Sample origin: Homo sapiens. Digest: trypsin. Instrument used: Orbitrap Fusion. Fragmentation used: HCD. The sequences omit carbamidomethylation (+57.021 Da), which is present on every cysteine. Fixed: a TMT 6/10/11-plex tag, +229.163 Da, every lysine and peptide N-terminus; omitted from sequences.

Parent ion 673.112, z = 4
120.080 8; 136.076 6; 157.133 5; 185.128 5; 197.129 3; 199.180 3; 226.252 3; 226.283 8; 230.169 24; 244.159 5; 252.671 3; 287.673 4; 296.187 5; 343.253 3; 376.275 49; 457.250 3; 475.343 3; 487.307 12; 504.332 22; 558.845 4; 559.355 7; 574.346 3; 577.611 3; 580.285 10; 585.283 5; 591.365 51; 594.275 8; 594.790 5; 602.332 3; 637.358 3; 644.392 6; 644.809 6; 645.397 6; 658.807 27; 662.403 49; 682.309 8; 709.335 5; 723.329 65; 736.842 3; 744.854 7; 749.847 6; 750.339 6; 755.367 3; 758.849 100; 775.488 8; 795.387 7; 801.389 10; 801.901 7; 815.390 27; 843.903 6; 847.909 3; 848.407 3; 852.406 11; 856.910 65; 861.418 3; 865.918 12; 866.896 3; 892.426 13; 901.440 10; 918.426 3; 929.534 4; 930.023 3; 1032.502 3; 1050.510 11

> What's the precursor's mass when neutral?
In daltons, 2688.419, from (m/z − 1.00728) × 4.

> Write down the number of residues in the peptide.
The peptide is 20 residues long.

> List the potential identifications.
EYCLGPTHEEAITALIASQK
Chance of being right: 0.99

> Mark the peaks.
136.076 (imm Y), 157.133 (AI-CO internal), 185.128 (AI internal), 230.169 (tag ion), 244.159 (y(2)-NH3++), 252.671 (y(2)++), 287.673 (y(3)-NH3++), 296.187 (y(3)++), 376.275 (y(1)), 487.307 (y(2)-NH3), 504.332 (y(2)), 574.346 (y(3)-NH3), 585.283 (b(8)-H2O++), 591.365 (y(3)), 644.392 (y(4)-H2O), 658.807 (b(9)++), 662.403 (y(4)), 682.309 (b(3)), 723.329 (b(10)++), 749.847 (b(11)-H2O++), 758.849 (b(11)++), 775.488 (y(5)), 795.387 (b(4)), 815.390 (b(12)++), 852.406 (b(5)), 856.910 (b(13)-H2O++), 865.918 (b(13)++), 892.426 (b(14)-H2O++), 901.440 (b(14)++), 1032.502 (b(7)-H2O), 1050.510 (b(7))

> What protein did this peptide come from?
Probable proline--tRNA ligase, mitochondrial (PARS2, Q7L3T8), residues 151 to 170.

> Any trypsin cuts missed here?
Missed cleavages: none.

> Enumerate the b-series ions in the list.
b3, b4, b5, b7, b9, b10, b11, b12, b13 and b14.

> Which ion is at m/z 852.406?
Peak m/z 852.406 -> b(5): the first 5 residues (EYCLG), charge 1+.